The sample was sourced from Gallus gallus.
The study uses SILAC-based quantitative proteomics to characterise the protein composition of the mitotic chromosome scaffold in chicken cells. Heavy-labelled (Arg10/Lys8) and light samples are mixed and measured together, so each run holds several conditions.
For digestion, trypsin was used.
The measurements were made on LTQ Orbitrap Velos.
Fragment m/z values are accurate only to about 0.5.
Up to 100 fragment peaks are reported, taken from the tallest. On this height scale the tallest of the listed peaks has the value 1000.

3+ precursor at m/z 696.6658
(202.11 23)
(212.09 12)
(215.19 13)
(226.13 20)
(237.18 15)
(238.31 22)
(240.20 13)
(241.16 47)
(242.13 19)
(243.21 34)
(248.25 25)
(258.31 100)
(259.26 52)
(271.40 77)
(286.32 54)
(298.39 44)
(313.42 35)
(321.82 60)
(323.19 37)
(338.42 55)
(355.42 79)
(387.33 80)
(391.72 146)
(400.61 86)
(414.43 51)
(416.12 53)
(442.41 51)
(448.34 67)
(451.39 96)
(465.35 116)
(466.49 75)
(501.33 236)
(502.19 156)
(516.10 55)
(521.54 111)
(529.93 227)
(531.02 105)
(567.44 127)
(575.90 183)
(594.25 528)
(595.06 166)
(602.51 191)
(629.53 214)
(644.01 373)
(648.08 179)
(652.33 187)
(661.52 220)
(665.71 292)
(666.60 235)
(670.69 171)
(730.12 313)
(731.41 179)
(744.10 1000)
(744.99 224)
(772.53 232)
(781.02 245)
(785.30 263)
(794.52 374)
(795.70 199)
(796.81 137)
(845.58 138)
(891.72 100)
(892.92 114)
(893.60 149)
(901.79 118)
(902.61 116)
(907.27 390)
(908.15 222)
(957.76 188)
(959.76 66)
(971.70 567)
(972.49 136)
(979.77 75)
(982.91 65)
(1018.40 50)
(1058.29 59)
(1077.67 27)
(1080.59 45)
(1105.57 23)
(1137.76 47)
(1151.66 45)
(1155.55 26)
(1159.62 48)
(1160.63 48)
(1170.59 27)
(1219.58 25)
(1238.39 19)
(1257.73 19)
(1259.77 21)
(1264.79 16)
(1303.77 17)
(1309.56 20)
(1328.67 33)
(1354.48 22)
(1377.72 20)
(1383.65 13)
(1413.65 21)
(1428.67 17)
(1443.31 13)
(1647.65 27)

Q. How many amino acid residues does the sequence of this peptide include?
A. Residue count: 18.

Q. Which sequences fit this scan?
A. RREEAASEEEVAETPQEK
Probability correct: 99%

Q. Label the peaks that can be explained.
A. y4 at 501.33; y5 at 602.51; y6 at 731.41; y8++ at 451.39; y9++ at 516.10; y10 at 1159.62; b2 at 313.42; b3 at 442.41; b4++ at 286.32; b5++ at 321.82; b7++ at 400.61; b8++ at 465.35; b9++ at 529.93; b10++ at 594.25; b11++ at 644.01; b13++ at 744.10; b14++ at 794.52; b16++ at 907.27; b17++ at 971.70; b17+++ at 648.08; y2-H2O at 258.31; y3-NH3 at 387.33; b10-NH3 at 1170.59; a3 at 414.43; a7 at 772.53; y7-NH3 or b14-H2O++ at 785.30

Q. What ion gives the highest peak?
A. Ion: b13++. m/z: 744.10. Corresponds to the first 13 residues (RREEAASEEEVAE), charge 2+.

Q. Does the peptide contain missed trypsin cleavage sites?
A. Missed sites: 2, after R1 and R2.

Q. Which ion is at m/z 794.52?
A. The signal at m/z 794.52 corresponds to b14++, namely the first 14 residues (RREEAASEEEVAET), charge 2+.

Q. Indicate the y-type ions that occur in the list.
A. y4, y5, y6, y8, y9 and y10.